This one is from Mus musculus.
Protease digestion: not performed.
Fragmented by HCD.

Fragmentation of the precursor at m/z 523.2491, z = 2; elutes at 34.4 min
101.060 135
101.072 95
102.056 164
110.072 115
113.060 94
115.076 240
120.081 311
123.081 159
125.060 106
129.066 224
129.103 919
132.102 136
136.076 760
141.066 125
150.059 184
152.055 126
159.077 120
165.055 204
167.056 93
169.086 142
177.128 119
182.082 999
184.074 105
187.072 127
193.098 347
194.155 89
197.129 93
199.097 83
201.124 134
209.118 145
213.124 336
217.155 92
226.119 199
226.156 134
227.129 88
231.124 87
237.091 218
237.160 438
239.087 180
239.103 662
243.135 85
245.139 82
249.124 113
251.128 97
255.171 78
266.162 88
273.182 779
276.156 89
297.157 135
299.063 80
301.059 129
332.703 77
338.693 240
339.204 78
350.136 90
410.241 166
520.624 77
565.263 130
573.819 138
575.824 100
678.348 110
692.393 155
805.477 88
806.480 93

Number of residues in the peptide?
Peptide length = 9 residues.

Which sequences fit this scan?
#1 ADKSYIEGY | 99%

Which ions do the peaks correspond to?
102.056,immonium E
136.076,immonium Y
159.077,a2
182.082,y1
187.072,b2
239.103,y2
297.157,b3-H2O
350.136,y3-H2O
565.263,b5
678.348,b6

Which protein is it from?
Elongation factor 1-beta (Eef1b, O70251), residues 20 to 28.